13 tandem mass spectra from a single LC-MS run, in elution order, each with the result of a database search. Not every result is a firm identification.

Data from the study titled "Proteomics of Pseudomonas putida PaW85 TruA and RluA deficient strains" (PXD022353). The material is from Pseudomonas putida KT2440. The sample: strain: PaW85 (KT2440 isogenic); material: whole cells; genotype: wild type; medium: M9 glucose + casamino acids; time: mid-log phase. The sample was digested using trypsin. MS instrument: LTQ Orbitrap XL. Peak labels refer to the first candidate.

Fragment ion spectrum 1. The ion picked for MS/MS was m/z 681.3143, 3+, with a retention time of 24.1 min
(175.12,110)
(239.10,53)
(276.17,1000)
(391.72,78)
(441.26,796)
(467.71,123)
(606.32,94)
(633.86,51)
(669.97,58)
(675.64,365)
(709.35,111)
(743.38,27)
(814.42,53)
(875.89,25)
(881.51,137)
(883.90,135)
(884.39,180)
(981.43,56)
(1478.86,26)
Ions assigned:
175.12 y1 +R
276.17 y2 +T
606.32 y5 +SKD
743.38 y6 +H
814.42 y7 +A
709.35 y14 2+
883.90 b18 2+
675.64 p-NH3 3+
Match: NSDNGHGTTTSGVAHSKDTR
Estimated confidence: high
Precursor error: +0.1 ppm
Protein match: Glycine-rich protein (PP_2172, Q88KW7)
Protein's organism: Pseudomonas putida
Order not shown by the fragments: N1-H6, G7-V13, S16-D18

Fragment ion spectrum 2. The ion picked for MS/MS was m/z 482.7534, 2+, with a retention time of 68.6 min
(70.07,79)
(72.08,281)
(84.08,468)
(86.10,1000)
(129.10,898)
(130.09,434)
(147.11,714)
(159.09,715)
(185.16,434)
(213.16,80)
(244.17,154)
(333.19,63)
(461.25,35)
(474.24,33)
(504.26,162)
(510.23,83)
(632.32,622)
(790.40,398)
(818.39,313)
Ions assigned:
147.11 y1 +K
333.19 y2 +W
461.25 y4 +AG
504.26 b4
632.32 b6 +AG
818.39 b7 +W
129.10 y1-H2O
130.09 y1-NH3
790.40 y7-H2O
474.24 p-NH3 2+
84.08 imm K-NH3
159.09 imm W
Match: RFAEAGWK
Estimated confidence: high
Precursor error: -0.4 ppm
Protein match: 3-hydroxy acid dehydrogenase, NADP-dependent / malonic semialdehyde reductase (ydfG, Q88DG3)
Protein's organism: Pseudomonas putida
Order not shown by the fragments: R1-E4, A5-G6

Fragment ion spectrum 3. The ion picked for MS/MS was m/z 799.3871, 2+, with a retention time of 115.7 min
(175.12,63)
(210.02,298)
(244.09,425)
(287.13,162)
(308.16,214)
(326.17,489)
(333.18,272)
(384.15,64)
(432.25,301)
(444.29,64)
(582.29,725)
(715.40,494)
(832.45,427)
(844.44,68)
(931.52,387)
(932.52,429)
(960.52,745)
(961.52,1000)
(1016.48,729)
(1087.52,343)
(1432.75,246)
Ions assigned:
333.18 y3 +ADK
432.25 y4 +V
715.40 y7 +PSV
844.44 y8 +E
1016.48 y10 +GD
1087.52 y11 +A
326.17 b3 +(-17.03)-QIT
582.29 b6 +ANA
308.16 b3-H2O
244.09 internal-AGD
287.13 internal-TAN
Match: (-17.03)-QITANAGDEPSVVADK
Estimated confidence: high
Precursor error: -2.2 ppm
Protein match: Chaperonin GroEL (groEL, Q88N55)
Protein's organism: Pseudomonas putida
Order not shown by the fragments: Q1-T3, A4-N5, G7-D8, P10-V12, A14-K16

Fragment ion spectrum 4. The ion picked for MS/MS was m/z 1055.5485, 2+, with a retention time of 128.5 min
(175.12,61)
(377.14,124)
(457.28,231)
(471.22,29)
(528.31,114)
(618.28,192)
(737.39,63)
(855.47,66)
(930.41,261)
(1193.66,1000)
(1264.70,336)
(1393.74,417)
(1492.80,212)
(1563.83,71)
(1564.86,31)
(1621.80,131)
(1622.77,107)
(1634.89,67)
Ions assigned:
457.28 y5
528.31 y6 +A
855.47 y9 +QAQ
1193.66 y13
1264.70 y14 +A
1393.74 y15 +E
1492.80 y16 +V
1563.83 y17 +A
1634.89 y18 +A
377.14 b4
618.28 b7 +VAA
Match: FGGDVAAVEAPAAVQAQAPAAAK
Estimated confidence: high
Precursor error: -1.4 ppm
Protein match: Chemotaxis protein CheA (cheA, Q88EW4)
Protein's organism: Pseudomonas putida
Order not shown by the fragments: F1-D4, P11-V14, Q15-Q17, P19-K23

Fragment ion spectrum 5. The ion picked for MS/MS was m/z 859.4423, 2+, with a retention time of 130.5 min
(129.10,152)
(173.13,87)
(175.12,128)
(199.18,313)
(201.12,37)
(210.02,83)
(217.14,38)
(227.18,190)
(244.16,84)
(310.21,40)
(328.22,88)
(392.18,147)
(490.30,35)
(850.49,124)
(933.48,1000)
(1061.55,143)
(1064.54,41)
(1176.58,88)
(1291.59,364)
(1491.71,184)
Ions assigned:
175.12 y1 +R
490.30 y4 +TTL
933.48 y8
1061.55 y9 +Q
1176.58 y10 +D
1291.59 y11 +D
1491.71 y13 +TV
227.18 b2 +LI
328.22 b3 +T
310.21 b3-H2O
199.18 a2
173.13 internal-TV-CO
201.12 internal-TV
Match: LITVDDQPC(+57.02)SVTTLR
Estimated confidence: very high
Precursor error: -0.9 ppm
Protein match: PAS/PAC/GAF sensor-containing diguanylate cyclase/phosphodiesterase (PP_1983, Q88LF0)
Protein's organism: Pseudomonas putida
Order not shown by the fragments: P8-V11, T12-L14

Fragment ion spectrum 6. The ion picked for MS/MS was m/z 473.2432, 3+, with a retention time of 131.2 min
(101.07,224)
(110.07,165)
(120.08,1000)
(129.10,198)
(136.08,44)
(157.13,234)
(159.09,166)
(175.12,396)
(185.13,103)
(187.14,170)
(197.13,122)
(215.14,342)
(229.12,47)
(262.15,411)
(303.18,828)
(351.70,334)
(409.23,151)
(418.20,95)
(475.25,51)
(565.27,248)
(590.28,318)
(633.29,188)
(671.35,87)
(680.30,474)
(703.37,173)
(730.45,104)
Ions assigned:
175.12 y1 +R
303.18 y2 +Q
418.20 y3 +D
565.27 y4 +F
680.30 y5 +D
185.13 b2 +AL
157.13 a2
229.12 internal-LD
101.07 imm Q
120.08 imm F
Match: ALQPGSALDFDQR
Estimated confidence: high
Precursor error: +5.7 ppm
Protein match: Glycine--tRNA ligase beta subunit (glyS, Q88RR9)
Protein's organism: Pseudomonas putida
Order not shown by the fragments: A1-L2, Q3-L8

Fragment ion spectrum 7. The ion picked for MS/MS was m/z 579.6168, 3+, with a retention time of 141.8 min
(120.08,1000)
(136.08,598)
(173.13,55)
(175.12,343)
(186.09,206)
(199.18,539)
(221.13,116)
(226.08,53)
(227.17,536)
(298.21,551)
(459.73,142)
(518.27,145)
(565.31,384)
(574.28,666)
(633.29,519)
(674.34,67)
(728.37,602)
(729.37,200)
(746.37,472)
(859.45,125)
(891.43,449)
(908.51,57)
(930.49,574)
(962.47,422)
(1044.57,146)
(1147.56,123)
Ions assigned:
175.12 y1 +R
565.31 y4 +FKD
728.37 y5 +Y
891.43 y6 +Y
962.47 y7 +A
1147.56 y9 +GQ
574.28 y9 2+
674.34 y11 2+ +SI
226.08 b2-NH3
186.09 internal-GQ
120.08 imm F
136.08 imm Y
Match: QNFSIGQAYYFKDR
Estimated confidence: very high
Precursor error: -1.9 ppm
Protein match: LPS-assembly protein LptD (lptD, A5VXJ8)
Protein's organism: Pseudomonas putida
Order not shown by the fragments: Q1-F3, S4-I5, G6-Q7, F11-D13
Probable second peptide in the scan: LLALLDSGQAR (2+), giving b2 227.17, b3 298.21, y5 518.27, y6 633.29, y7 746.37, y9 930.49

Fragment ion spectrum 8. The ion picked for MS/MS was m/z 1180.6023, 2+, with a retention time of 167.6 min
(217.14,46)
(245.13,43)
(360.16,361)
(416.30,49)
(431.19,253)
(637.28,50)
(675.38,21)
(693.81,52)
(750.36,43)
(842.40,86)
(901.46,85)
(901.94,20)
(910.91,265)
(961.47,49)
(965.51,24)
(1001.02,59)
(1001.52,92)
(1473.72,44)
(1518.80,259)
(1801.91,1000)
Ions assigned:
416.30 y3 +KLR
675.38 y6 +GSD
1518.80 y13
1801.91 y16 +PAD
901.46 y16 2+
965.51 y17 2+ +K
1001.02 y18 2+ +A
245.13 b2 +ML
360.16 b3 +D
431.19 b4 +A
842.40 b8
217.14 a2
1001.52 y18 2+ M+1
Match: MLDAKPADGTLYYFVGSDKLR
Estimated confidence: high
Precursor error: +0.8 ppm
Protein match: 3-hydroxyacyl-[acyl-carrier-protein] dehydratase FabZ (fabZ, Q88MG9)
Protein's organism: Pseudomonas putida
Order not shown by the fragments: M1-L2, P6-D8, G9-V15, G16-D18, K19-R21

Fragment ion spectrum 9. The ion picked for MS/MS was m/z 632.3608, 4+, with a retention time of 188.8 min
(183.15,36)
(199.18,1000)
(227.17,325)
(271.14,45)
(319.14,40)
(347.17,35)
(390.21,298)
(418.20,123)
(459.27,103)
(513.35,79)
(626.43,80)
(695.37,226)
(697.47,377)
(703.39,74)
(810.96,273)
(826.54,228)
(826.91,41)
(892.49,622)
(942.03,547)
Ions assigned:
513.35 y4
626.43 y5 +I
697.47 y6 +A
810.96 y15 2+
892.49 y16 2+ +Y
942.03 y17 2+ +V
227.17 b2 +LI
199.18 a2
271.14 internal-GGGV
319.14 internal-FGGG
Match: LIFGGGVVYGARDPANIEAIIRPK
Estimated confidence: high
Precursor error: +0.9 ppm
Protein match: Gamma-glutamylputrescine oxidase (puuB, Q88K44)
Protein's organism: Pseudomonas putida
Order not shown by the fragments: F3-V7, G10-E18, I21-K24

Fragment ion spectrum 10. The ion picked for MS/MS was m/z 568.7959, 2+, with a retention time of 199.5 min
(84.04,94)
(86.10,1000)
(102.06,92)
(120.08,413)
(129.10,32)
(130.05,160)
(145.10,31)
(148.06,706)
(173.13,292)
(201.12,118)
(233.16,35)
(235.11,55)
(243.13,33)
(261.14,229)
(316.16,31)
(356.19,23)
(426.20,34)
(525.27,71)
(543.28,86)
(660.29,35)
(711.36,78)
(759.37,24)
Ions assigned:
148.06 y1 +E
261.14 y2 +I
201.12 b2 +SL
543.28 b6
130.05 y1-H2O
243.13 y2-H2O
426.20 b5-H2O
525.27 b6-H2O
711.36 b8-H2O
173.13 a2
235.11 internal-SF
84.04 imm E-H2O
86.10 imm L/I
102.06 imm E
120.08 imm F
Match: SLEGGVVSFIE
Estimated confidence: high
Precursor error: +1.0 ppm
Protein match: Xanthine phosphoribosyltransferase (xpt, Q88CB6)
Protein's organism: Pseudomonas putida
Order not shown by the fragments: S1-L2, E3-V6, V7-F9

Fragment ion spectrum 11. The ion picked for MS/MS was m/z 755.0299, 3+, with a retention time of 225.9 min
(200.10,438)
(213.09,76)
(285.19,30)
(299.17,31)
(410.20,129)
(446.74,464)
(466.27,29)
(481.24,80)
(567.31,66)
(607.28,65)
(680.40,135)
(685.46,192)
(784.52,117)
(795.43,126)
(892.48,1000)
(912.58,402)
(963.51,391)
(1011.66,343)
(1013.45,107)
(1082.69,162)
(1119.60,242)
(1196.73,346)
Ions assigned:
466.27 y4
567.31 y5 +T
680.40 y6 +L
795.43 y7 +D
892.48 y8 +P
446.74 y8 2+
963.51 y9 +A
1119.60 y11 +GV
1013.45 b9
607.28 b6-H2O
213.09 internal-PD
Match: TGTFFAMEQMGVAPDLTTFAK
Estimated confidence: high
Precursor error: -1.0 ppm
Protein match: 5-aminovalerate aminotransferase DavT (davT, Q88RB9)
Protein's organism: Pseudomonas putida
Order not shown by the fragments: T1-Q9, G11-V12, T18-K21

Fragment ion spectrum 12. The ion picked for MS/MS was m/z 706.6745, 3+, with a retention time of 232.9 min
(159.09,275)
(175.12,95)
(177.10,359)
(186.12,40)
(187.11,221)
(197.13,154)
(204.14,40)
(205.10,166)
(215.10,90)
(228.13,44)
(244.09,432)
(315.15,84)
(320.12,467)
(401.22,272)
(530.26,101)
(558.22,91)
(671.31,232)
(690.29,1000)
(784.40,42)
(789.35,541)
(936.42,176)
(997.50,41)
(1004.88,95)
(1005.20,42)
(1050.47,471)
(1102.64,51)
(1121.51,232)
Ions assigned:
175.12 y1 +R
401.22 y3 +PE
530.26 y4 +E
690.29 y5 +C(+57.02)
789.35 y6 +V
936.42 y7 +F
1050.47 y8 +N
1121.51 y9 +A
244.09 b2 +DQ
558.22 b4 +WQ
671.31 b5 +I
784.40 b6 +L
997.50 b8 +NV
228.13 internal-LN
315.15 internal-QW
159.09 imm W
Match: DQWQILNVANFVC(+57.02)EPER
Estimated confidence: very high
Precursor error: +0.8 ppm
Protein match: Phosphoenolpyruvate carboxykinase (ATP) (pckA, A5VX32)
Protein's organism: Pseudomonas putida
Order not shown by the fragments: D1-Q2, W3-Q4, N7-V8, P15-E16

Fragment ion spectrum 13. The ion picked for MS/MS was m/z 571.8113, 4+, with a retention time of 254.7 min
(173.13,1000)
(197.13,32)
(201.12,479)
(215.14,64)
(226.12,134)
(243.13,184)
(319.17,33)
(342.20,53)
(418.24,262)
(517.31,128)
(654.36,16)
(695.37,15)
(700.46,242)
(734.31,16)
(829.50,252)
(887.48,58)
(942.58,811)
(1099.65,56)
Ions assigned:
319.17 y3 +SGR
418.24 y4 +V
517.31 y5 +V
887.48 y9
1099.65 y11 +LV
734.31 b6
654.36 y13-NH3 2+
Match: YEVNNNLLPQLVEAGLVVSGR
Estimated confidence: moderate
Could also be: YEVNNNLLPQLIDAGLVVSGR (very low)